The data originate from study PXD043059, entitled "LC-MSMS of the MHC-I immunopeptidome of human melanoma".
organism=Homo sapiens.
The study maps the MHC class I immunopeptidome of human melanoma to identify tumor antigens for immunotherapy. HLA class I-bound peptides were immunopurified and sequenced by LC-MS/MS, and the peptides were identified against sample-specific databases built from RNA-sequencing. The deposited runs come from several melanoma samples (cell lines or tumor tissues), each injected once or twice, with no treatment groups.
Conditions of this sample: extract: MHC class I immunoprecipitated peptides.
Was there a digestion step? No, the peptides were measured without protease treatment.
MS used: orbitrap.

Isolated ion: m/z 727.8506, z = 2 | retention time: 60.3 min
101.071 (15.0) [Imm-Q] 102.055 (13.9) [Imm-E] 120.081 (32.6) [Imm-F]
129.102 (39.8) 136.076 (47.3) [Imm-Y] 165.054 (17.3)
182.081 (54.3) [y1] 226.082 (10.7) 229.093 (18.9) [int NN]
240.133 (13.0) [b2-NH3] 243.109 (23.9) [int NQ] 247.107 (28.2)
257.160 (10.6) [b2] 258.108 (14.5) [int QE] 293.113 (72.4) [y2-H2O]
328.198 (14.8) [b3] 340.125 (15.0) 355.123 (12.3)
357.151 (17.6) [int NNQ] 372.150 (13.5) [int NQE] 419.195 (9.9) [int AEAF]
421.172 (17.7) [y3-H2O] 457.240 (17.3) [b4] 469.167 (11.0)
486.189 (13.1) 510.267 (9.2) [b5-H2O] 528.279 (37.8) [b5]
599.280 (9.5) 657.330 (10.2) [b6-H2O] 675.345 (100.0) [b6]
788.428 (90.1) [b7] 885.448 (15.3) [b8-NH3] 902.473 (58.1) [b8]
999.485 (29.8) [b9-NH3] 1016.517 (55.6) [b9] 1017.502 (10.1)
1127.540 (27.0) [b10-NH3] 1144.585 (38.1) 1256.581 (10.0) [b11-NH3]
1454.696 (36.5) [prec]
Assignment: KQAEAFLNNQEY - 99%
Modified residues: none
Calculated mass: 1453.6838 Da
Precursor error: +2.0 ppm
Backbone bonds with an ion: 9 of 11
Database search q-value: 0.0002
Taxon: Homo sapiens
Precursor neutral mass: 1453.687 Da